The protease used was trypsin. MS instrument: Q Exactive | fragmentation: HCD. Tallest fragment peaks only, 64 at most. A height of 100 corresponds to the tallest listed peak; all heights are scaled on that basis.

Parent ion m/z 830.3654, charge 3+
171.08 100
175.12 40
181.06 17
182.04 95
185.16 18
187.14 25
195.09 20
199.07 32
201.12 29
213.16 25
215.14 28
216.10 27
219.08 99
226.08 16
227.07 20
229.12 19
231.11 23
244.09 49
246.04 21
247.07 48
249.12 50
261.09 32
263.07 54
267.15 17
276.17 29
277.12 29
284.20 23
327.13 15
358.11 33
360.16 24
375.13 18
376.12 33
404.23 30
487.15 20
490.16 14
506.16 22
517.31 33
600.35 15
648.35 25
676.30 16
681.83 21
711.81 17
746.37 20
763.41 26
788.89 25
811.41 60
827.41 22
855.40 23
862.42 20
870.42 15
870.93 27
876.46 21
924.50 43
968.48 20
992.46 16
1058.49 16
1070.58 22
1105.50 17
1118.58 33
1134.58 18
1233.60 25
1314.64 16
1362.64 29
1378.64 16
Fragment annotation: 175.12 [y1 +R], 276.17 [y2 +T], 404.23 [y3 +Q], 517.31 [y4 +L], 648.35 [y5 +M], 811.41 [y6 +Y], 924.50 [y7 +L], 1118.58 [y9 +GH], 1233.60 [y10 +D], 1362.64 [y11 +E], 681.83 [y11++], 788.89 [y13++ +TI], 862.42 [y14++ +F], 992.46 [y16++ +ME], 263.07 [b2 +DM[+15.9949]], 506.16 [b4 +QD], 1105.50 [y18-NH3++], 199.07 [b2-CH4SO], 327.13 [b3-CH4SO], 358.11 [int(DME-H2O)], 375.13 [int(QDM)], 376.12 [int(DME)]
Suggested sequence: DM[+15.9949]QDMEFTIEDGHLYMLQTR (prob. 65%); else DMQDM[+15.9949]EFTIEDGHLYMLQTR (prob. 30%)
Same sequence; the site is what is uncertain.
Observed mass: 2488.074 Da